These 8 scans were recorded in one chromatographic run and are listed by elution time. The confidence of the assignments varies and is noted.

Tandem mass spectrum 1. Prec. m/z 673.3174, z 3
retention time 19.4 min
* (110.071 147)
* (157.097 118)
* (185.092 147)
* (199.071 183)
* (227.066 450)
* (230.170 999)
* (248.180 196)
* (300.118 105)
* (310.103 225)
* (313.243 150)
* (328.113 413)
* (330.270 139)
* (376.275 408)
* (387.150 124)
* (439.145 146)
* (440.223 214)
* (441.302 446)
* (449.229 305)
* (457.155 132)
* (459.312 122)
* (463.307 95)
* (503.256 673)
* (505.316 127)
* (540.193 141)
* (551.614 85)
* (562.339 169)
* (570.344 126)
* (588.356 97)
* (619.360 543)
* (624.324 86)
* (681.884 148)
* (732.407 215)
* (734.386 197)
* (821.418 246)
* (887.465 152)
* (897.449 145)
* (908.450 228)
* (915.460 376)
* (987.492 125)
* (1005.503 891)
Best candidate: (ac)-S(ph)DTETK(tmt)PSSDGGEK(tmt)
Confidence in the match: probable
Alternatives: (ac)-SDT(ph)ETK(tmt)PSSDGGEK(tmt) [outside chance]
Localization is not certain.
Mods: acetylation on the N-terminus, phosphorylation on S1, a TMT 6/10/11-plex tag on K6 and a TMT 6/10/11-plex tag on K14; Precursor error: +0.5 ppm; Neutral mass: 2016.930 Da
Matched peaks (first sequence):
tag ion	230.170
y8	1005.503
y8++	503.256
y4	619.360
b2-H3PO4	227.066
internal TK(tmt)-H2O	441.302
b3-H3PO4	328.113
y1	376.275
b6-H3PO4	915.460
y6	821.418
y7	908.450
y10++	732.407
y5	734.386
y3	562.339
y9++	681.884
internal PS	185.092
b4-H3PO4	457.155
y2	505.316
internal ETK(tmt)-H2O	570.344
y8-H2O	987.492
internal PSSD	387.150
internal TK(tmt)	459.312
internal PS-CO	157.097
internal ETK(tmt)	588.356

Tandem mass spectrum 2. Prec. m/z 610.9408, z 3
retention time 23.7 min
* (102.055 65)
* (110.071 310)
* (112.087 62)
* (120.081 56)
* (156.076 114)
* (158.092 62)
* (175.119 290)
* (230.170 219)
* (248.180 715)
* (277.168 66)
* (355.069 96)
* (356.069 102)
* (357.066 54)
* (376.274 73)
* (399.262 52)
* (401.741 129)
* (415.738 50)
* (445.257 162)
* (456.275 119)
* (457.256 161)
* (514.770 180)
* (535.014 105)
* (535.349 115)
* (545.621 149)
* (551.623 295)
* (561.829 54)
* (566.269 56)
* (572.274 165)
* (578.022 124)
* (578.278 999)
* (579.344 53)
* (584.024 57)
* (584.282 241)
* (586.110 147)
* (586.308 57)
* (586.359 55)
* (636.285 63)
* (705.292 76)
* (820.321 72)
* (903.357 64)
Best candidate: (tmt)-SRPPYT(ph)DY(ph)VSTR
Confidence in the match: favoured
Neutral mass: 1829.801 Da
Matched peaks:
parent-H3PO4+++	578.278
y1	175.119
tag ion	230.170
b7-H3PO4++	514.770
b6-H3PO4++	457.256
b2-NH3	456.275
y5	705.292
y6	820.321
b3-NH3++	277.168
y7-H3PO4	903.357
b8-H3PO4++	636.285
y1-NH3	158.092
imm R-NH3	112.087
b5++	415.738

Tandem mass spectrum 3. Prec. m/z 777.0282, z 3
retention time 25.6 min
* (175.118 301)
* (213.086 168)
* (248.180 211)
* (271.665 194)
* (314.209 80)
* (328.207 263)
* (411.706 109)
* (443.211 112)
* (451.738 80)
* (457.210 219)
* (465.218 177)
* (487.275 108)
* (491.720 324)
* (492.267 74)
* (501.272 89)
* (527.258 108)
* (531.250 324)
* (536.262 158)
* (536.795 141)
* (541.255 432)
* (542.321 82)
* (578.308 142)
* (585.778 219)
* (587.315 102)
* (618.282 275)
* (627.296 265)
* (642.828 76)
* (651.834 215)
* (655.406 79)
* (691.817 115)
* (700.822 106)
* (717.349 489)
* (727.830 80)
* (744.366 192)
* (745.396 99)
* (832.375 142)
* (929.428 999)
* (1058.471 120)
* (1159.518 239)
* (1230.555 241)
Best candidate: (tmt)-RSS(ph)IC(cam)SVATEPDVSPGSDR
Confidence in the match: uncertain
Alternatives: (tmt)-RS(ph)SIC(cam)SVATEPDVSPGSDR [outside chance]
Localization is not certain.
Neutral mass: 2328.063 Da
Matched peaks (first sequence):
y9	929.428
y7	717.349
b7-H2O++	541.255
b6-H2O++	491.720
y5	531.250
y1	175.118
y6	618.282
b9-H2O++	627.296
b4-H3PO4++	328.207
y12	1230.555
y11	1159.518
b5++	457.210
b8++	585.778
b10-H3PO4++	651.834
b3-H3PO4++	271.665
parent-H3PO4+++	744.366
y9++	465.218
internal PD	213.086
y8	832.375
b8-H3PO4++	536.795
y10	1058.471
b10-H2O++	691.817
b10++	700.822
b9-H3PO4++	587.315
b7-H3PO4++	501.272
b3-H3PO4	542.321
b6-H3PO4++	451.738
b4-H3PO4	655.406

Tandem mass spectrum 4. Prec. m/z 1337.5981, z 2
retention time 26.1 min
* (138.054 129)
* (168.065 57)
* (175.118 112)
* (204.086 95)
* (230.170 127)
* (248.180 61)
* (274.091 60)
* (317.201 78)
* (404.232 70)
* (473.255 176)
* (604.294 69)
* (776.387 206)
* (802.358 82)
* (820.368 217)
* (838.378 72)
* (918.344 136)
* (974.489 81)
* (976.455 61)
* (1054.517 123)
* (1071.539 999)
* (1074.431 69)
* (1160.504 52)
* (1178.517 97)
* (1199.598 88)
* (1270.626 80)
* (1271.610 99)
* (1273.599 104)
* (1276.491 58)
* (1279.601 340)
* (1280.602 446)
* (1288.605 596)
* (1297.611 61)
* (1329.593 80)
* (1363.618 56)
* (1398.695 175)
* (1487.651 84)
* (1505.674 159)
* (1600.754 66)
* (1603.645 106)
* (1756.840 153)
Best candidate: (tmt)-SSS(ph)MTDGVSDQAQPPTPTSSQTR
Confidence in the match: favoured
Alternatives: (tmt)-SS(ph)SMTDGVSDQAQPPTPTSSQTR [outside chance]
Localization is not certain.
Neutral mass: 2673.182 Da
Matched peaks (first sequence):
y10	1071.539
parent-H3PO4++	1288.605
b6-H3PO4	820.368
y7	776.387
b3-H3PO4	473.255
y13	1398.695
b13-H3PO4	1505.674
y17	1756.840
b6	918.344
tag ion	230.170
y10-NH3	1054.517
y1	175.118
b13	1603.645
b10-H3PO4	1178.517
y11	1199.598
y9	974.489
y12	1270.626
b1	317.201
b2	404.232
b8	1074.431
b4-H3PO4	604.294
y15	1600.754
b8-H3PO4	976.455
b10	1276.491

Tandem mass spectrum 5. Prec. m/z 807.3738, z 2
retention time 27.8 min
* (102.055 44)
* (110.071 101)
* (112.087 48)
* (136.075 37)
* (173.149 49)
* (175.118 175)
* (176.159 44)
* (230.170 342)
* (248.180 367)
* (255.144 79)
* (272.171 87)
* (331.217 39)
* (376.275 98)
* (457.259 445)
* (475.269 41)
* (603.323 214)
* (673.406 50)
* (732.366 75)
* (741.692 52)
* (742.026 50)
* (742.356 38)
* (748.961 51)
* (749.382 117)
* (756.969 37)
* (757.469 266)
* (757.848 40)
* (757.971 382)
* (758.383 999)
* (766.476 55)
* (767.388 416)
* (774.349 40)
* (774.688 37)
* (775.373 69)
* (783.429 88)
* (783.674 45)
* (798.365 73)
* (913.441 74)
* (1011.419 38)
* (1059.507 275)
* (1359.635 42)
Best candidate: (tmt)-TGS(ph)PTEEPFSPR
Confidence in the match: secure
Mods: a TMT 6/10/11-plex tag on the N-terminus and phosphorylation on S3; Precursor error: -0.4 ppm; Neutral mass: 1612.733 Da
Matched peaks:
parent-H3PO4++	758.383
b3-H3PO4	457.259
tag ion	230.170
y9	1059.507
y5	603.323
y1	175.118
y2	272.171
y2-NH3	255.144
y6	732.366
b7-H3PO4	913.441
parent-H2O++	798.365
imm R-NH3	112.087
imm E	102.055
b1	331.217
b7	1011.419

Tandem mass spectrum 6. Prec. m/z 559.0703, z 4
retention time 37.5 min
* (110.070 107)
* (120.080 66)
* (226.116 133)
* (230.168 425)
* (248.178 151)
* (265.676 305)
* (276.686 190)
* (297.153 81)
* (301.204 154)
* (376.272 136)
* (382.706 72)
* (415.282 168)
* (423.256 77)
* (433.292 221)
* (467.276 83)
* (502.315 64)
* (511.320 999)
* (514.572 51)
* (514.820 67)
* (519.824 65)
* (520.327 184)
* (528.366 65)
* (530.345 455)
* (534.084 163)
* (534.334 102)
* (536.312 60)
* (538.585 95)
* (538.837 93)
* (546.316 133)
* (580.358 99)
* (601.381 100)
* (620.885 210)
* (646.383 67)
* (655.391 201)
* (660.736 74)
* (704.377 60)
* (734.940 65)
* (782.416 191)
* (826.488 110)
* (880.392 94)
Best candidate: (tmt)-APS(ph)LSDLGK(tmt)PQAPGK(tmt)
Confidence in the match: probable
Alternatives: (tmt)-APSLS(ph)DLGK(tmt)PQAPGK(tmt) [outside chance]
Localization is not certain.
Mods: a TMT 6/10/11-plex tag on the N-terminus, phosphorylation on S3, a TMT 6/10/11-plex tag on K9 and a TMT 6/10/11-plex tag on K15; Precursor error: +1.5 ppm; Neutral mass: 2232.252 Da
Matched peaks (first sequence):
y3	530.345
tag ion	230.168
y3++	265.676
y2	433.292
y8++	620.885
b9-H3PO4++	655.391
b6-H3PO4	782.416
y2-H2O	415.282
b1	301.204
y1	376.272
internal APG	226.116
y6	826.488
y4	601.381
b4-H3PO4	580.358
b6	880.392
b3-H3PO4	467.276
internal PQA	297.153
y10++	734.940
internal LGK(tmt)	528.366
b9++	704.377

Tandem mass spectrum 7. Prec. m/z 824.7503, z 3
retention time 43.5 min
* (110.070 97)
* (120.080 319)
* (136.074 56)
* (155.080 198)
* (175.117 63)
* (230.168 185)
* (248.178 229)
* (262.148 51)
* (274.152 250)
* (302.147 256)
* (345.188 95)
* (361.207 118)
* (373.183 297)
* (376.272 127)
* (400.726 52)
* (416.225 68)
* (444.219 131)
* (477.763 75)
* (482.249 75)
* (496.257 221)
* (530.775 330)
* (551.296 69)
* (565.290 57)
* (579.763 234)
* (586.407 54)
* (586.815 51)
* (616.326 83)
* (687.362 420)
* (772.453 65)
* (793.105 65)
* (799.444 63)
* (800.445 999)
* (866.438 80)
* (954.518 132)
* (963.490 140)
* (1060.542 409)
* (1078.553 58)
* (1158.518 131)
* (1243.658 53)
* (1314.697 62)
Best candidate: (tmt)-MPSAALPGFAAAPPSTIS(ph)PHSR
Confidence in the match: favoured
Alternatives: (tmt)-MPSAALPGFAAAPPS(ph)TISPHSR [outside chance]; (tmt)-MPSAALPGFAAAPPST(ph)ISPHSR [outside chance]
Localization is not certain.
Neutral mass: 2471.229 Da
Matched peaks (first sequence):
b6	800.445
b5	687.362
y10-H3PO4	1060.542
y10-H3PO4++	530.775
imm F	120.080
internal PGFA	373.183
internal PGF	302.147
y10++	579.763
y4	496.257
internal PG	155.080
tag ion	230.168
y9-H3PO4	963.490
b8	954.518
y10	1158.518
internal PGFAA	444.219
b1	361.207
imm H	110.070
b4	616.326
y8-H3PO4	866.438
y9-H3PO4++	482.249
a6	772.453
y1	175.117
b12	1314.697
b11	1243.658
y2	262.148

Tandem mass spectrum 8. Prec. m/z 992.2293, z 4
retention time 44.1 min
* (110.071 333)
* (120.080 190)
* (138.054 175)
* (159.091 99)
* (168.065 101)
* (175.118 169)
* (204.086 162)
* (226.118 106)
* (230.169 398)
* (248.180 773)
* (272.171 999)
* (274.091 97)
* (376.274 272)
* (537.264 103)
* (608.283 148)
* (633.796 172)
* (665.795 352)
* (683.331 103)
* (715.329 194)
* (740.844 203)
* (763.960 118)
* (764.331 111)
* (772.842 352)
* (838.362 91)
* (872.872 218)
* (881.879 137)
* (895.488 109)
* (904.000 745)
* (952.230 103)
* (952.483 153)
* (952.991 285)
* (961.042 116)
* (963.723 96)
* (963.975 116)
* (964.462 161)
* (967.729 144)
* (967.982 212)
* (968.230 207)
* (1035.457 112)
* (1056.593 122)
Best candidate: (tmt)-VEM(ox)GTSNHNDVDMSWIPQETLNQINK(tmt)AS(ph)PR
Confidence in the match: probable
Mods: a TMT 6/10/11-plex tag on the N-terminus, oxidation on M3, a TMT 6/10/11-plex tag on K26 and phosphorylation on S28; Precursor error: +0.7 ppm; Neutral mass: 3964.888 Da
Matched peaks:
y2	272.171
y14-H3PO4++	904.000
tag ion	230.169
b12++	772.842
b10++	665.795
imm H	110.071
y14++	952.991
b14-H2O++	872.872
parent-H3PO4++++ M+1	967.982
parent-H3PO4++++ M+2	968.230
b11++	715.329
y1	175.118
b7	964.462
b9++	608.283
parent-H3PO4++++	967.729
b14++	881.879
b12-NH3++	764.331
internal PQ	226.118
internal PQETLN	683.331
imm W	159.091
b13++	838.362

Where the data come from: Species: Danio rerio. Liver lysis in 8 M urea, trypsin digestion, TMT labelling and pooling, high-pH reverse-phase fractionation into 6 fractions, IMAC phosphopeptide enrichment; nanoLC (EASY-nLC 1000) Q Exactive Plus DDA, HCD. Recorded for this sample: material: liver; extract: IMAC phosphopeptide enrichment; tmt mix: wild type and elovl6 knockout livers. Protein digestion was performed with trypsin. These are HCD spectra acquired on Q Exactive Plus.